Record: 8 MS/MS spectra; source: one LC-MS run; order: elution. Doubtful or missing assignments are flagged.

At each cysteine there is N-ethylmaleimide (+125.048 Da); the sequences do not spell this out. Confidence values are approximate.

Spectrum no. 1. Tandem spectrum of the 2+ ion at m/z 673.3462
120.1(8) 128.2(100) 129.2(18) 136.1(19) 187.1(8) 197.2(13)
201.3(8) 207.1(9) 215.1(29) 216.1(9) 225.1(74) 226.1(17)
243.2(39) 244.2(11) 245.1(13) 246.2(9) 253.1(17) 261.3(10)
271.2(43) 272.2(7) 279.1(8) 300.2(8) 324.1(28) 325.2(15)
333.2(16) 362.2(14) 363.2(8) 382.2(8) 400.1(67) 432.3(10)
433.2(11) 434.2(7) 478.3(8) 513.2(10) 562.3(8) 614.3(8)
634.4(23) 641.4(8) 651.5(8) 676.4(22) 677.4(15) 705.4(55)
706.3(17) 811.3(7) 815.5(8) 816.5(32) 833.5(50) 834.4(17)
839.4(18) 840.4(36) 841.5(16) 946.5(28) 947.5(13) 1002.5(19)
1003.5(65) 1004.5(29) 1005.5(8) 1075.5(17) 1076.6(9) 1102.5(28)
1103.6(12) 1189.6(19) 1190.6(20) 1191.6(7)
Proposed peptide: (+42.01)-LDELQASDVSVK 80%
Neutral mass: 1344.678 Da
What each peak is: 128.2 (a1); 400.1 (b3); 705.4 (y7); 833.5 (y8); 271.2 (b2); 243.2 (a2); 946.5 (y9); 634.4 (y6); 1190.6 (y11); 1075.5 (y10); 834.4 (y8 isotope); 706.3 (y7 isotope); 253.1 (b2-H2O); 333.2 (y3); 947.5 (y9 isotope); 432.3 (y4); 513.2 (b4); 1076.6 (y10 isotope); 246.2 (y2); 382.2 (b3-H2O); 641.4 (b5); 1191.6 (y11 isotope)

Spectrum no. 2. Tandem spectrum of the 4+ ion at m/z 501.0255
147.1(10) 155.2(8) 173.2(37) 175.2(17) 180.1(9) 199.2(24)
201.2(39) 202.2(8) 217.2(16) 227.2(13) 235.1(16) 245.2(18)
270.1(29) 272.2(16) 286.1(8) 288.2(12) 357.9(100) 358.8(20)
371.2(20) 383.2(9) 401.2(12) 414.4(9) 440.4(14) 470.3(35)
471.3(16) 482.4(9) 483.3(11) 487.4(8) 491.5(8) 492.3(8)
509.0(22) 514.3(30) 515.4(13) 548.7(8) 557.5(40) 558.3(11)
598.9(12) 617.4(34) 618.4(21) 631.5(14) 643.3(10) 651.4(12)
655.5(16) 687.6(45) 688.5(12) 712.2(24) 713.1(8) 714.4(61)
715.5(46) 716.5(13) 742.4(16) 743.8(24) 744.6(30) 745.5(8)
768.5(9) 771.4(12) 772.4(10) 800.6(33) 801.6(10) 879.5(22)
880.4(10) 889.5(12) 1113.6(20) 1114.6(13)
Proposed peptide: no reliable match
Neutral mass: 2000.073 Da

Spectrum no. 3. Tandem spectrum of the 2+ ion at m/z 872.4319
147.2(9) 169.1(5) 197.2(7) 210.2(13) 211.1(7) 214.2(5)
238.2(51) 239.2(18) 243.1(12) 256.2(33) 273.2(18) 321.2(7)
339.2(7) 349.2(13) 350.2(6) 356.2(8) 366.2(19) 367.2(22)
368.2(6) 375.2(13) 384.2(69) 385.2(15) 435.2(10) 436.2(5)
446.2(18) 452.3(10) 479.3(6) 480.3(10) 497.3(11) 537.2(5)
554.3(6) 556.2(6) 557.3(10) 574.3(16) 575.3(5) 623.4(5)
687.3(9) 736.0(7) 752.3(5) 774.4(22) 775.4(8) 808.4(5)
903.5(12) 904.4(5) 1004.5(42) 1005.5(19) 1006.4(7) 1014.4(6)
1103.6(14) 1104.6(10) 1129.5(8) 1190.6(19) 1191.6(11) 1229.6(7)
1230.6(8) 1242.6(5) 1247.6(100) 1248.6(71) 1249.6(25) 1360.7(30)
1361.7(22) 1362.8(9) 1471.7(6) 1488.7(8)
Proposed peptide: (+42.01)-VNQIGSVTESLQACK 25% or (+42.01)-VNQIGSVTESIQACK 10%
Neutral mass: 1742.849 Da
What each peak is (best match): 1247.6 (y11); 1248.6 (y11 isotope); 384.2 (b3); 238.2 (b2-H2O); 1004.5 (y8); 256.2 (b2); 1360.7 (y12); 367.2 (b3-NH3); 1361.7 (y12 isotope); 774.4 (y6); 1190.6 (y10); 366.2 (b3-H2O); 1005.5 (y8 isotope); 446.2 (y3); 574.3 (y4); 385.2 (b3 isotope); 1103.6 (y9); 375.2 (y2); 903.5 (y7); 1191.6 (y10 isotope); 497.3 (b4); 557.3 (y4-NH3); 452.3 (y7^2); 480.3 (b4-NH3); 1104.6 (y9 isotope); 687.3 (y5); 147.2 (y1); 1488.7 (y13); 1230.6 (y11-NH3); 356.2 (a3); 775.4 (y6 isotope); 1229.6 (y11-H2O); 736.0 (y13-H2O^2); 1471.7 (y13-NH3); 368.2 (b3-NH3 isotope); 479.3 (b4-H2O); 554.3 (b5); 556.2 (y4-H2O); 904.4 (y7 isotope); 623.4 (b6-H2O); 575.3 (y4 isotope); 537.2 (b5-NH3)

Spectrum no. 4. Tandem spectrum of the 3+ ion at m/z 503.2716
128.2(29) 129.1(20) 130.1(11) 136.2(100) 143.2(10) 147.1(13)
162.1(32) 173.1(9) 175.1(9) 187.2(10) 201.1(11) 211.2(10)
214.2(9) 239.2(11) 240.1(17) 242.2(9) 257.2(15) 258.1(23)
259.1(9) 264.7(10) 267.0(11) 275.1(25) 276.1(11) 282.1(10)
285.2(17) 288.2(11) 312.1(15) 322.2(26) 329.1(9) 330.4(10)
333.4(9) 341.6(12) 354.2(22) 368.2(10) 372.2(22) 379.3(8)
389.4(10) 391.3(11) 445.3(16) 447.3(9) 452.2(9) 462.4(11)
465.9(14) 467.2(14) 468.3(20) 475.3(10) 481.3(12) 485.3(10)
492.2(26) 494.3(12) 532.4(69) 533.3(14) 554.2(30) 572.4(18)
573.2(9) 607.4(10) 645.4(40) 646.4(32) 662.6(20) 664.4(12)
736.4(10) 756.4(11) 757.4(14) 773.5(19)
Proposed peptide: (+42.01)-LESLSYQLSGLQK 85%
Chemical formula: C67H110N16O23
Neutral mass: 1506.793 Da
Residues whose order the peaks leave open: L1-E2, L8-S9, G10-L11
What each peak is: 136.2 (immonium Y); 532.4 (y5 or b9^2); 645.4 (y6); 128.2 (a1); 275.1 (y2); 354.2 (b3-H2O); 372.2 (b3); 773.5 (y7); 572.4 (b5); 285.2 (b2); 445.3 (y4); 257.2 (a2 or y2-H2O); 147.1 (y1); 368.2 (b6^2); 485.3 (b4); 573.2 (b5 isotope)

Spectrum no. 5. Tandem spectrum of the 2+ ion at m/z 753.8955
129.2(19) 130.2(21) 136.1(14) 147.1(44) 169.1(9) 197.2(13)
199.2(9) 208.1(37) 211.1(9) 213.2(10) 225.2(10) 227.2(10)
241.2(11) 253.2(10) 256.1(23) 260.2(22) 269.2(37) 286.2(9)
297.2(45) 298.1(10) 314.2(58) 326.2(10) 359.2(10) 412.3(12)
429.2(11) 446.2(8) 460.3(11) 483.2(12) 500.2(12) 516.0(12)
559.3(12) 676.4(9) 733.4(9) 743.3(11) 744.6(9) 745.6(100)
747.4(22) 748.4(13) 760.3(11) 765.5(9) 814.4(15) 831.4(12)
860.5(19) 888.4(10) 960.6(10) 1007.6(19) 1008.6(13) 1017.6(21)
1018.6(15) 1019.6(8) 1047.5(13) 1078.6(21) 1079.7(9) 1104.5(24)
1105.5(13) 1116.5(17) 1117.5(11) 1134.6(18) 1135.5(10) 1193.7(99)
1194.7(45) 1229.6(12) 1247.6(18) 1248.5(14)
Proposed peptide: unassigned
Neutral mass: 1505.776 Da

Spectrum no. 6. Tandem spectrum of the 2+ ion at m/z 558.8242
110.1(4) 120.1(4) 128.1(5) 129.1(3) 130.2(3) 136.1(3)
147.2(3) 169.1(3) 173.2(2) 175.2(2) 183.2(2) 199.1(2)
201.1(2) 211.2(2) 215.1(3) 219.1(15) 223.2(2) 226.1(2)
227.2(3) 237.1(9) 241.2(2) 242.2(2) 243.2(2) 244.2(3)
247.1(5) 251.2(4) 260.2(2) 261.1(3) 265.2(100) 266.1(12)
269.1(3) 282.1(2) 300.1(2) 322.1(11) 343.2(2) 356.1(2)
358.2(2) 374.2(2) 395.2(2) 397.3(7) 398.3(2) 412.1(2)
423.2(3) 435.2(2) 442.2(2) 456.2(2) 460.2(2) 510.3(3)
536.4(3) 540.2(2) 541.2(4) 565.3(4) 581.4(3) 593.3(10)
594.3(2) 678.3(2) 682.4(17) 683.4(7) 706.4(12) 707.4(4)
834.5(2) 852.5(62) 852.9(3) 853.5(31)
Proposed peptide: ELGITALHIK with a sodium ion in place of a proton (+21.982 Da) (unlocalised) 90%
Neutral mass: 1115.634 Da
What each peak is: 265.2 (b2); 852.5 (y8); 682.4 (y6); 322.1 (b3); 237.1 (a2); 397.3 (y3); 683.4 (y6 isotope); 247.1 (b2-H2O); 110.1 (immonium H); 147.2 (y1); 536.4 (b5); 581.4 (y5); 510.3 (y4); 260.2 (y2); 834.5 (y8-H2O)

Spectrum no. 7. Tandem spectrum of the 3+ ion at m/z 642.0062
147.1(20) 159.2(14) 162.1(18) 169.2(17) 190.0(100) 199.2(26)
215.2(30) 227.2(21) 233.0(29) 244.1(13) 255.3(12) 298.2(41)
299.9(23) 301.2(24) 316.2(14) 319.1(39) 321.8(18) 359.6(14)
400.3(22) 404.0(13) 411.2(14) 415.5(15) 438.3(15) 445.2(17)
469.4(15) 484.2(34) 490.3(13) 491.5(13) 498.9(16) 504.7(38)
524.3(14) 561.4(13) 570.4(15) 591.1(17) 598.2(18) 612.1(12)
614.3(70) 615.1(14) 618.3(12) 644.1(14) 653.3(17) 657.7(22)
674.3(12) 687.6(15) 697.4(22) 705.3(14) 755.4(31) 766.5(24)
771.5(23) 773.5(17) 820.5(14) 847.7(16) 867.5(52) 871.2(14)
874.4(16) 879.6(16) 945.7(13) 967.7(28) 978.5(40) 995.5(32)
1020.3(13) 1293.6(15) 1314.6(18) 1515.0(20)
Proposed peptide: (+42.01)-VGVWNVPYM(+15.99)ANVYLIK 90%
Chemical formula: C92H138N20O23S
Neutral mass: 1922.997 Da
Residues whose order the peaks leave open: V1-G2, W4-N5, P7-Y8, A10-I15
What each peak is: 614.3 (y10^2); 298.2 (b3); 484.2 (b4 or y8^2); 967.7 (y8); 199.2 (b2); 766.5 (a7); 697.4 (b6); 147.1 (y1); 598.2 (b5); 159.2 (immonium W); 820.5 (y7); 618.3 (y5-NH3)

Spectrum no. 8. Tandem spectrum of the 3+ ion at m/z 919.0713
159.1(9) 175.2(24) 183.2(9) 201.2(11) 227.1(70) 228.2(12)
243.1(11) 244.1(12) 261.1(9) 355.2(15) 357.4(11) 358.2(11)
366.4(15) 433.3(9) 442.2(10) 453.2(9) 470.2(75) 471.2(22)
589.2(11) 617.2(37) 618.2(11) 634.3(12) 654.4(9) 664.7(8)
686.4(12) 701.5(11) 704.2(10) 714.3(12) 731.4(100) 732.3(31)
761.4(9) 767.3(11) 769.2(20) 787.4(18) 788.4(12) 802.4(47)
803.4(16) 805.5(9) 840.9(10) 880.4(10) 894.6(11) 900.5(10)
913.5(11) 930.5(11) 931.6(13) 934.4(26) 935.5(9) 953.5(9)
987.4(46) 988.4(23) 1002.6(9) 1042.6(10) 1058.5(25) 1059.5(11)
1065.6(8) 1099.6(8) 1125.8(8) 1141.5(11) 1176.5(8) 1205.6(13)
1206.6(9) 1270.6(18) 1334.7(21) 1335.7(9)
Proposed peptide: no reliable match
Neutral mass: 2754.192 Da

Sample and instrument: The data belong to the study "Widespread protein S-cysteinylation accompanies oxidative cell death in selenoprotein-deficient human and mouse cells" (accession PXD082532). Species in the dataset: Homo sapiens and Mus musculus. The study asks whether disrupting selenocysteine metabolism upstream of GPX4 drives oxidative cell death, measuring protein S-cysteinylation. PSTK-knockout human HT-1080 cells and Txnrd1-knockout mouse Pfa1 cells were treated with or without buthionine sulfoximine to deplete glutathione, in the presence of liproxstatin-1, and cysteinylated, NEM-capped and unmodified cysteines were quantified in the same run. The sample: extract: in-gel tryptic digest. Protein digestion was performed with trypsin. Precursors were fragmented using HCD; instrument: Orbitrap Fusion Lumos. MS2 resolution: low (0.5 m/z tolerance).